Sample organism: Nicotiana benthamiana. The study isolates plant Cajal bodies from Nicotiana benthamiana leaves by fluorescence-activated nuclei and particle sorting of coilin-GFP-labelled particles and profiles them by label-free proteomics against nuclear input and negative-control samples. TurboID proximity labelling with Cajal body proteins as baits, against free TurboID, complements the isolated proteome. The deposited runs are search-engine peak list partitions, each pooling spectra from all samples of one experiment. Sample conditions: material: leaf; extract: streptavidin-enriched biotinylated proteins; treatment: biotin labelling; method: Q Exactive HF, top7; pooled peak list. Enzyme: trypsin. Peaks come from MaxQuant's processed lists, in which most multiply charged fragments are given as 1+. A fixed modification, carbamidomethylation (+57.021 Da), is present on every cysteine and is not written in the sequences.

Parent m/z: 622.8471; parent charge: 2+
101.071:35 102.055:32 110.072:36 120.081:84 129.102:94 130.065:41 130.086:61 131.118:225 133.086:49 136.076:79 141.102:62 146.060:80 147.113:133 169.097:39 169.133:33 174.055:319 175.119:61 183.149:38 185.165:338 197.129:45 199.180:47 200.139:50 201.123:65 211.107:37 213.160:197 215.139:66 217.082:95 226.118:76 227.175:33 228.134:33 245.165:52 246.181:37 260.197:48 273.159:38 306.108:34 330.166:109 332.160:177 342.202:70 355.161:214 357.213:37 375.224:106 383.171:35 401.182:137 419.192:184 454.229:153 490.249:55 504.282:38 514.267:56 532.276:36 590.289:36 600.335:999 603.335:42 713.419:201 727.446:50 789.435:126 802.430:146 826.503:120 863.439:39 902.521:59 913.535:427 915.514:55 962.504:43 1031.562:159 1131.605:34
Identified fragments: y1 +K at 147.113 | y2 +V at 246.181 | y3 +E at 375.224 | y5 +PQ at 600.335 | y6 +L at 713.419 | y6++ at 357.213 | y7 +L at 826.503 | y8 +S at 913.535 | y9 +W(diox) at 1131.605 | b2 +LW(diox) at 332.160 | b3 +S at 419.192 | b4 +L at 532.276 | y1-H2O at 129.102 | y1-NH3 at 130.086 | b3-H2O at 401.182 | b4-H2O at 514.267 | a4 at 504.282 | internal LL-CO at 199.180 | internal SL at 201.123 | internal PQ at 226.118 | internal LL at 227.175 | internal W(diox)S at 306.108 | internal PQE at 355.161 | internal PQEV at 454.229 | Imm-Q at 101.071 | Imm-E at 102.055
Likeliest peptide: LW(diox)SLLPQEVK (prob. 90%)
Theoretical neutral mass: 1243.6812 Da
Precursor error: -1.3 ppm
Explained intensity: 53%
Observed mass: 1243.680 Da